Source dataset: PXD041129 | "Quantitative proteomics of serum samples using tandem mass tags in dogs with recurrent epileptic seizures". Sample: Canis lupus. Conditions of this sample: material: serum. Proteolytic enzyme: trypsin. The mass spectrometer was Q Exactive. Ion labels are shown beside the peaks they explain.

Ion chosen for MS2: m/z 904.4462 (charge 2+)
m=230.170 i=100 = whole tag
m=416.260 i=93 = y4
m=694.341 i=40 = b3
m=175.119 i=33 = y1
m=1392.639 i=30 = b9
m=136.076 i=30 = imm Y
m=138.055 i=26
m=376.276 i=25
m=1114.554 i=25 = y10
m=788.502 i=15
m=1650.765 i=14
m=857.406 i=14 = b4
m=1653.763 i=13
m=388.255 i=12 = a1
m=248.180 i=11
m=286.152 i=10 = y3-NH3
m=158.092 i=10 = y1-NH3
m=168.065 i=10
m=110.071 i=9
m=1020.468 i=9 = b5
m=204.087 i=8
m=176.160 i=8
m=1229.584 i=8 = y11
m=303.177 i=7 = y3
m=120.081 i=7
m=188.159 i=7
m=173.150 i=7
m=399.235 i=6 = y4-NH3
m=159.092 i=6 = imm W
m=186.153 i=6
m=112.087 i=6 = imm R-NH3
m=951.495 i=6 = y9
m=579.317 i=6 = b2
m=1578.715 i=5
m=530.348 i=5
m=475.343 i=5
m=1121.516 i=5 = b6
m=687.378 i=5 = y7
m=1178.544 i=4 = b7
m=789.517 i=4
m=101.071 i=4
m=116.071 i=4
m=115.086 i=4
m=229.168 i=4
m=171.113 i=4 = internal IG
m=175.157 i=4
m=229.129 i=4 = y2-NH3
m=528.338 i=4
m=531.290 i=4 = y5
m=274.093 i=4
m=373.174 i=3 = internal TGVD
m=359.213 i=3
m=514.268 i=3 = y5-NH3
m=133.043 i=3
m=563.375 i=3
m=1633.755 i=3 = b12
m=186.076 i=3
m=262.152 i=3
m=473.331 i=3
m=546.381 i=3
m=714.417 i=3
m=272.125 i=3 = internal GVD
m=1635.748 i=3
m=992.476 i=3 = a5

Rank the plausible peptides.
[+229.1629]-WYDYYTGVDIGAR, secure

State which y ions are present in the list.
y1, y3, y4, y5, y7, y9, y10 and y11.

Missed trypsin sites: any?
No missed sites.

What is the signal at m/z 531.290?
The ion y5 gives the peak at m/z 531.290; it corresponds to the last 5 residues (DIGAR), charge 1+.